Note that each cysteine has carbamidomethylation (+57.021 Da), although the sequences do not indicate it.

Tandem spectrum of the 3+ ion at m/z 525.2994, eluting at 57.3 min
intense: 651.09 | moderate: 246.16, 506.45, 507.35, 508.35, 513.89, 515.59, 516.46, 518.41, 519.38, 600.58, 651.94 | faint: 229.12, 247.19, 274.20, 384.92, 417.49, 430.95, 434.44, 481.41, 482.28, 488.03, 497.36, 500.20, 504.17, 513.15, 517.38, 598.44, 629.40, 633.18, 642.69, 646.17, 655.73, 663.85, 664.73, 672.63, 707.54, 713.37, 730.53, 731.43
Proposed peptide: CITEQVLTLVNKR
Estimated confidence: confident
Modifications: only the fixed ones
Elemental formula: C67H120N20O21S
Monoisotopic mass: 1572.8658 Da
Precursor error: +6.7 ppm
Share of listed intensity explained: 54%
Bond coverage: 7 of 12
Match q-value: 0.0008
Protein: Dolichyl-diphosphooligosaccharide--protein glycosyltransferase subunit 1 (RPN1, P04843)
Organism: Homo sapiens
Neutral mass: 1572.876 Da
Specificity: one end was not made by the enzyme
Order taken from the database: Q5-L7, V10-R13
Interpreted peaks: y4 at 516.46 | y5 at 629.40 | y6 at 730.53 | y10++ at 600.58 | y11++ at 651.09 | y12++ at 707.54 | b2 at 274.20 | b4 at 504.17 | a2 at 246.16 | p-H2O+++ at 519.38 | y4 isotope at 517.38

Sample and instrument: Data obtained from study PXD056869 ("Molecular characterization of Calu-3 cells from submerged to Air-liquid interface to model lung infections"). Organism of origin: Homo sapiens. Experimental condition: strain: Calu-3; material: lung epithelial cells. Enzymatic digestion was performed using trypsin. How were the spectra acquired? On LTQ Orbitrap Velos, using CID. Low-resolution MS/MS; allow 0.5 m/z on fragment masses.